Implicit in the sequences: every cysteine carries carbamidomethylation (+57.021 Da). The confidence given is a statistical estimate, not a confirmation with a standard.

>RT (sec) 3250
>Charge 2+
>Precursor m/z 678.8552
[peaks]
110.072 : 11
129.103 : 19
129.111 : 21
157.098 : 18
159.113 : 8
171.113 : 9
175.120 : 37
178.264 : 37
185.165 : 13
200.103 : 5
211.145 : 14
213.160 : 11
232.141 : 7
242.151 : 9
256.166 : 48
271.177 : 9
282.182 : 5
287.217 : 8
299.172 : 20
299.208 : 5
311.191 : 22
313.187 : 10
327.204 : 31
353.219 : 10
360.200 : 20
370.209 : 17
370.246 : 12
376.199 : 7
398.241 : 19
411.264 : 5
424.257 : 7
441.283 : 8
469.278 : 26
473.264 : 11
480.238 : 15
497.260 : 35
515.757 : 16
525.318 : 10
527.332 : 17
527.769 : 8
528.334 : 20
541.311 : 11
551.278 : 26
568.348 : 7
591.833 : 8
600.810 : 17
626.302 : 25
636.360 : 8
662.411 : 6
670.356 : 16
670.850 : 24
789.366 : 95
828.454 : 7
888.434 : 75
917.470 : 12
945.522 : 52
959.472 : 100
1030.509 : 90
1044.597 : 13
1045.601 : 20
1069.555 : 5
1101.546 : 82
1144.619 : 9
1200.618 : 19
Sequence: GVVAAAVYEHGQR
Confidence in the match: very strong
Modified residues: none
Calculated mass: 1355.6946 Da
Precursor mass error: +0.9 ppm
Matched intensity: 65%
Backbone bonds with an ion: 11 of 12
Protein: Magnesium transporter CorA-like protein (NXC12_PE00410, A0AAN1ENF3)
Position in protein: 27-39
Species: Rhizobium etli
Peak identities: {"110.072": "imm H", "129.103": "a2", "157.098": "b2", "171.113": "VA internal", "175.120": "y1", "242.151": "VAA internal", "256.166": "b3", "299.208": "a4", "313.187": "VAAA internal", "327.204": "b4", "360.200": "y3", "370.246": "a5", "398.241": "b5", "441.283": "a6", "469.278": "b6", "480.238": "y8 2+", "497.260": "y4", "515.757": "y9 2+", "527.769": "b11 2+", "551.278": "y10 2+", "568.348": "b7", "600.810": "y11 2+", "626.302": "y5", "789.366": "y6", "888.434": "y7", "959.472": "y8", "1030.509": "y9", "1101.546": "y10", "1200.618": "y11"}

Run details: The sample derives from Rhizobium etli CFN 42. Conditions of this sample: strain: CFN42; material: free-living cells; setting: free-living culture; time: 6 h growth; medium: minimal medium with ammonium chloride and succinate. Protease used: trypsin. How were the spectra acquired? On LTQ, using HCD.